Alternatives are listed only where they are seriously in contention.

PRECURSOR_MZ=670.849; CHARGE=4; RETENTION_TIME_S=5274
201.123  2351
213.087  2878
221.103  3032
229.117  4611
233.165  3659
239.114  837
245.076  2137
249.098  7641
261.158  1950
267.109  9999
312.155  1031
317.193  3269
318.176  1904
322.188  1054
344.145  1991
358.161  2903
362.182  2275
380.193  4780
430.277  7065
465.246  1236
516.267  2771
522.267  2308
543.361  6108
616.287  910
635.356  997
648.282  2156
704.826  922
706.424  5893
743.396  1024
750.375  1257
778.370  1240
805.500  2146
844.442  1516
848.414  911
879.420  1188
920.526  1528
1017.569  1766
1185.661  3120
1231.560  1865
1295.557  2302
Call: EHIFSATEVEHSKPAPDVYLLAAR
Certainty: strong, 90%
Competing matches: none found
Formula: C121H186N32O37
Monoisotopic mass: 2679.3657 Da
Backbone bonds with an ion: 10 of 23
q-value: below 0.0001
Protein: HAD-superfamily hydrolase, subfamily IA (Rmet_0110, Q1LS80)
Precursor neutral mass: 2679.367 Da
Peak assignments: 317.193 -> y3 +AAR; 430.277 -> y4 +L; 543.361 -> y5 +L; 706.424 -> y6 +Y; 805.500 -> y7 +V; 920.526 -> y8 +D; 1017.569 -> y9 +P; 1185.661 -> y11 +PA; 267.109 -> b2 +EH; 380.193 -> b3 +I; 249.098 -> b2-H2O; 362.182 -> b3-H2O; 239.114 -> a2; 213.087 -> internal PD; 233.165 -> internal IF-CO; 261.158 -> internal IF; 312.155 -> internal PDV
Another precursor seems to contribute: IDEVFIGSC[+57.0215]M[+15.9949]TNIGHFR, charge 3, m/z 671.32; its peaks: 229.117 -> b2; 322.188 -> y2; 358.161 -> b3; 516.267 -> y4; 743.396 -> y6; 844.442 -> y7; 1295.557 -> y11

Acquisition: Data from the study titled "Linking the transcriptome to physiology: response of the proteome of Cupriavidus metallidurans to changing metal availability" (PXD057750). Taxon: Cupriavidus metallidurans CH34. Sample details: medium: Tris-buffered mineral salt medium with sodium gluconate. Peptides were generated by digestion with trypsin. MS2 spectra: HCD, acquired on Orbitrap Exploris 480.